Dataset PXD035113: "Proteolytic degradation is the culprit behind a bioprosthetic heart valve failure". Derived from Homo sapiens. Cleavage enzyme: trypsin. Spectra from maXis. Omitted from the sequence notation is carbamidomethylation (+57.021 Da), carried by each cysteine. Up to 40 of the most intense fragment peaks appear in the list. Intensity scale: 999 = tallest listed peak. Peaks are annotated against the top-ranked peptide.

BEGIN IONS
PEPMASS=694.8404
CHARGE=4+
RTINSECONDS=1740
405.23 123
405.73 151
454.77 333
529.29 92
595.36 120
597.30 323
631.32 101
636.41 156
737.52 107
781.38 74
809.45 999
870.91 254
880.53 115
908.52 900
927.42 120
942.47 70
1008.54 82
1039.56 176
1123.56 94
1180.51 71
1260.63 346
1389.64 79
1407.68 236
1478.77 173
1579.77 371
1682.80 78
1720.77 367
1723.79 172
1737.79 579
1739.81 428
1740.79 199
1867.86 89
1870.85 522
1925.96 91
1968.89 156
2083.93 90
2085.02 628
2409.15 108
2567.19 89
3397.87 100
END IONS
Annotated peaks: y5 (636.41), y8 +NEE (1008.54), y9 +D (1123.56), y10 +H (1260.63), y11 +F (1407.68), b5 (595.36), b7 +VD (809.45), b7++ (405.23), b8 +V (908.52), b8++ (454.77), a8 (880.53)
Top candidate: LVRPEVDVM[Oxidation]CT[Dehydrated]AFHDNEETFLKK
Estimated confidence: 0.35
Also possible: anything else (prob. 0.65)